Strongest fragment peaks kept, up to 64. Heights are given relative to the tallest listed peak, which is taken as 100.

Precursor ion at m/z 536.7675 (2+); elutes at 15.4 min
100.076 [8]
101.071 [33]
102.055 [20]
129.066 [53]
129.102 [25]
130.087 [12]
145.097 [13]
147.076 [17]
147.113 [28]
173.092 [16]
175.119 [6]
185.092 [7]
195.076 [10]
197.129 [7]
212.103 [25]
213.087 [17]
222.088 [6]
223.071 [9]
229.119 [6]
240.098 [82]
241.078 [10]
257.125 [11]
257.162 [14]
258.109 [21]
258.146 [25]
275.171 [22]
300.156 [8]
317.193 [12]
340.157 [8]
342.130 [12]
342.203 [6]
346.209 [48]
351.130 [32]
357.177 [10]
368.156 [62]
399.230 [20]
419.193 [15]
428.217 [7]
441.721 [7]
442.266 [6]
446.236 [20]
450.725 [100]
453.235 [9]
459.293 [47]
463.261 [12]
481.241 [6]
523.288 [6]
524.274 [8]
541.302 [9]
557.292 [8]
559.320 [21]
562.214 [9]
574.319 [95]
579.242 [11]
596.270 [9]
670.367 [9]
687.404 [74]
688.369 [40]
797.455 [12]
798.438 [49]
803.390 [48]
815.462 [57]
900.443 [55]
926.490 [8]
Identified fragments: 175.12 [y1 +R]; 317.19 [y3 +AA]; 446.24 [y4 +E]; 559.32 [y5 +L]; 688.37 [y6 +E]; 803.39 [y7 +D]; 900.44 [y8 +P]; 450.73 [y8(2+)]; 173.09 [b2 +AT]; 441.72 [y8-H2O(2+)]; 145.10 [a2]; 342.13 [int(PDE)]; 102.06 [imm E]
Top candidate: ATPDELEAAR
Confidence in the match: 0.99
Mass error: +0.7 ppm
Explained intensity: 25%
Backbone bonds with an ion: 7 of 9
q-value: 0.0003
Protein: Uncharacterized protein (Amuc_1473, B2UL22)
Precursor neutral mass: 1071.520 Da
Stretches of unproven order: A1-T2
Likely co-fragmented peptide: EQQLDLAQK (2+), giving 147.11 [y1]; 258.11 [b2]; 275.17 [y2]; 346.21 [y3]; 459.29 [y4]; 574.32 [y5]; 687.40 [y6]; 815.46 [y7]

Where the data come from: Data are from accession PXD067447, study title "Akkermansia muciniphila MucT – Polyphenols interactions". Sample from Akkermansia muciniphila ATCC BAA-835. Experimental condition: strain: MucT (ATCC BAA-835); material: cells; medium: basal medium; treatment: vehicle control; time: 12 h. The peptides come from proteins digested with trypsin. Instrument: Orbitrap Exploris 480 (fragmentation by HCD).